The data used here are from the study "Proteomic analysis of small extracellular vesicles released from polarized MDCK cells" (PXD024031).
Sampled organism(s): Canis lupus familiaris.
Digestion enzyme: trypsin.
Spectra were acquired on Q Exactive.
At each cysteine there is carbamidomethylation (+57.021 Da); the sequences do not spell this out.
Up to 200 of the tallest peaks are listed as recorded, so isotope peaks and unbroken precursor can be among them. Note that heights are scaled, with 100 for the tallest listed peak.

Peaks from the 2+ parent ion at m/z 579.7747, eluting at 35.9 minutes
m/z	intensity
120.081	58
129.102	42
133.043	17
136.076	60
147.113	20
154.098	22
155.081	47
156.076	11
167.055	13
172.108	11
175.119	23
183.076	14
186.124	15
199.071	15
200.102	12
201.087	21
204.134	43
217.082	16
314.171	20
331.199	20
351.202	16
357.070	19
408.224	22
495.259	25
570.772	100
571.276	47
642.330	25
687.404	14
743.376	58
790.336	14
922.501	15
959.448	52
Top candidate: QASETFSGFGK
Match probability: 0.99
Modifications: none; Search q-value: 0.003; Measured neutral mass: 1157.535 Da; Residues the ladder does not order: Q1-A2, S3-E4
Fragment assignments: F immonium (120.081), y1-H2O (129.102), y1 (147.113), a2 (172.108), b2-NH3 (183.076), y2-H2O (186.124), int(SE-H2O) (199.071), b2 (200.102), y2 (204.134), int(SE) (217.082), y3 (351.202), y4 (408.224), y5 (495.259), p-H2O^2+ (570.772), p-H2O^2+ iso1 (571.276), y6 (642.330), y7 (743.376), b8-H2O (790.336), y9 (959.448)